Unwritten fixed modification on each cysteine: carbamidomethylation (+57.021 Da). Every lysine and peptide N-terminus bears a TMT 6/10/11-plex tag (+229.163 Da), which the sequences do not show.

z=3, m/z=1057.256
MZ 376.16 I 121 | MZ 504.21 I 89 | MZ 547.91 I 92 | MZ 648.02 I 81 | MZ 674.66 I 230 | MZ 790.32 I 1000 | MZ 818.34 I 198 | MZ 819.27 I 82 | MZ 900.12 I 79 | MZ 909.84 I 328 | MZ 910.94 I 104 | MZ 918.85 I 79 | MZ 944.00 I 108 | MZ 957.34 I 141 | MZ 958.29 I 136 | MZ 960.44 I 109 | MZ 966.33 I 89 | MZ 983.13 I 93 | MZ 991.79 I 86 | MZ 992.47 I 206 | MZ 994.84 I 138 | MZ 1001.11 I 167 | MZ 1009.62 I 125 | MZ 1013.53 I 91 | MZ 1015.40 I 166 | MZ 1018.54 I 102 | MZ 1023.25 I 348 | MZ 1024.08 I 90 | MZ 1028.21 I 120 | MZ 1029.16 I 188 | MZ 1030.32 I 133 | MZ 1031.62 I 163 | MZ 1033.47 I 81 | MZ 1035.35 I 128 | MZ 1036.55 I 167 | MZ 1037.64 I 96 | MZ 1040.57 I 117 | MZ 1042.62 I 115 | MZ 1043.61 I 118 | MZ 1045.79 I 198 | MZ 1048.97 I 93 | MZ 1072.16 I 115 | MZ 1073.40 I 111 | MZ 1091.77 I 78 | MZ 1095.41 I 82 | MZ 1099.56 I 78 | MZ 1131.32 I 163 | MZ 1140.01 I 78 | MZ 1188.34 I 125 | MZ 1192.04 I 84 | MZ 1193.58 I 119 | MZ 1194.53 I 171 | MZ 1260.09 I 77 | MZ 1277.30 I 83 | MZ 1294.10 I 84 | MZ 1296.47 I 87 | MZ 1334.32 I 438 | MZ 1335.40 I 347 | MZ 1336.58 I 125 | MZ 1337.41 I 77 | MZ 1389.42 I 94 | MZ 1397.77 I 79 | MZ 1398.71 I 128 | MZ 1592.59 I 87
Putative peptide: AAAPGTAVLLVTANVGSLFDDPENLQK (prob. 90%)
PTMs: only the fixed ones
Elemental formula: C136[13C]8H235N33[15N]2O44
Monoisotopic mass: 3168.7436 Da
Bonds covered: 9 of 26
Protein match: Inositol polyphosphate-5-phosphatase A (Inpp5a, Q7TNC9)
Organism: Mus musculus
Order taken from the database: A1-L9, L10-V11, T12-V15, S17-L18, D20-N24
Identified fragments: 376.16 is y_1; 504.21 is y_2; 674.66 is b_13-18(2+); 790.32 is b_15(2+); 818.34 is b_16(2+); 909.84 is b_18-18(2+); 918.85 is b_18(2+); 983.13 is b_19-18(2+); 992.47 is b_19(2+); 1040.57 is b_20-18(2+); 1095.41 is y_18(2+); 1193.58 is b_11; 1277.30 is b_24(2+); 1397.77 is b_26(2+)

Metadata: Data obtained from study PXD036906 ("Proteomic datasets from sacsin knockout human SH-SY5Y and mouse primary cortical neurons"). Sample organism: Mus musculus. Digestion was done with trypsin. Fragmentation was done with CID. The fragment scans are low resolution (about ±0.5 m/z).